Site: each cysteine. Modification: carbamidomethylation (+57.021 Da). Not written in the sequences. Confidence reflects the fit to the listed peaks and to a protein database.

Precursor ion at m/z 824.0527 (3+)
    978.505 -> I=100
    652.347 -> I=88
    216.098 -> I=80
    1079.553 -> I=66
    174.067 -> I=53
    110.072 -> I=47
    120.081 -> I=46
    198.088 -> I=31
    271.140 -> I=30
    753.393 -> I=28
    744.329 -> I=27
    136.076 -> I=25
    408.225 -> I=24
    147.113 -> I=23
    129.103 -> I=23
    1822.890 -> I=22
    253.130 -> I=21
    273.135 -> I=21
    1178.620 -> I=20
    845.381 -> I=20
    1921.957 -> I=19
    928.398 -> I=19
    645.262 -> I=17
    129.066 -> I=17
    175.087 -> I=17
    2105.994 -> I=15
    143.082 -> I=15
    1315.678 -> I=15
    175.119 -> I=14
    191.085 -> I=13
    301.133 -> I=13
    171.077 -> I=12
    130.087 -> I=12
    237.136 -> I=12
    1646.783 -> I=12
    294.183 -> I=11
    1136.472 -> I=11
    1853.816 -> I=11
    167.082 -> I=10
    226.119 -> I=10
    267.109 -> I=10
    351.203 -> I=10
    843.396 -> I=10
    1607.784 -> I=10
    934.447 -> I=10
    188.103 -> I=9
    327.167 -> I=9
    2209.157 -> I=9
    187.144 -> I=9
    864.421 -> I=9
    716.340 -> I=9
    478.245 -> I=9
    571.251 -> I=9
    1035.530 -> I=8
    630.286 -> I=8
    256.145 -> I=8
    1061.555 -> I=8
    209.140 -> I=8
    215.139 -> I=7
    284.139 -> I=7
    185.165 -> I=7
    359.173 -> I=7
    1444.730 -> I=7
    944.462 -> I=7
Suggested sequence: AGSM[+15.9949]WVNTYEHVTPQTPFGGFK
Certainty: 0.98
Not ruled out: none
Modifications: oxidation on M4; Elemental formula: C113H160N28O33S; Theoretical neutral mass: 2469.1423 Da; Error: -2.5 ppm; Bond coverage: 16 of 21; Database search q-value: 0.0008; Measured neutral mass: 2469.136 Da
Ion assignments:
    978.505 -> I=100 y9+
    652.347 -> I=88 y6+
    216.098 -> I=80 b3+
    1079.553 -> I=66 y10+
    174.067 -> I=53 none
    110.072 -> I=47 Imm-H
    120.081 -> I=46 Imm-F
    198.088 -> I=31 b3-H2O+
    271.140 -> I=30 none
    753.393 -> I=28 y7+
    744.329 -> I=27 none
    136.076 -> I=25 Imm-Y
    408.225 -> I=24 y4+
    147.113 -> I=23 y1+
    129.103 -> I=23 y1-H2O+
    1822.890 -> I=22 y16+
    253.130 -> I=21 none
    273.135 -> I=21 none
    1178.620 -> I=20 y11+
    845.381 -> I=20 none
    1921.957 -> I=19 y17+
    928.398 -> I=19 none
    645.262 -> I=17 none
    129.066 -> I=17 b2+
    175.087 -> I=17 none
    2105.994 -> I=15 none
    143.082 -> I=15 none
    1315.678 -> I=15 y12+
    175.119 -> I=14 none
    191.085 -> I=13 none
    301.133 -> I=13 none
    171.077 -> I=12 none
    130.087 -> I=12 y1-NH3+
    237.136 -> I=12 internal HV
    1646.783 -> I=12 none
    294.183 -> I=11 y2+
    1136.472 -> I=11 none
    1853.816 -> I=11 none
    167.082 -> I=10 none
    226.119 -> I=10 internal PQ
    267.109 -> I=10 internal EH
    351.203 -> I=10 y3+
    843.396 -> I=10 none
    1607.784 -> I=10 y14+
    934.447 -> I=10 none
    188.103 -> I=9 a3+
    327.167 -> I=9 internal TPQ
    2209.157 -> I=9 none
    187.144 -> I=9 none
    864.421 -> I=9 y8-NH3+
    716.340 -> I=9 none
    478.245 -> I=9 none
    571.251 -> I=9 none
    1035.530 -> I=8 none
    630.286 -> I=8 none
    256.145 -> I=8 none
    1061.555 -> I=8 none
    209.140 -> I=8 internal HV-CO
    215.139 -> I=7 none
    284.139 -> I=7 none
    185.165 -> I=7 none
    359.173 -> I=7 internal PFGG
    1444.730 -> I=7 y13+
    944.462 -> I=7 none

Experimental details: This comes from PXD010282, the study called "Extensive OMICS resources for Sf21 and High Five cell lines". Species in the dataset: Spodoptera frugiperda and Trichoplusia ni. Experimental condition: strain: Sf21; material: cells; extract: tryptic peptides, high pH reversed-phase prefractionated; method: MaxQuant Andromeda peak list, HCD FTMS. The peptides result from digestion with trypsin. Charge deconvolution was applied to those fragments whose charge was readable.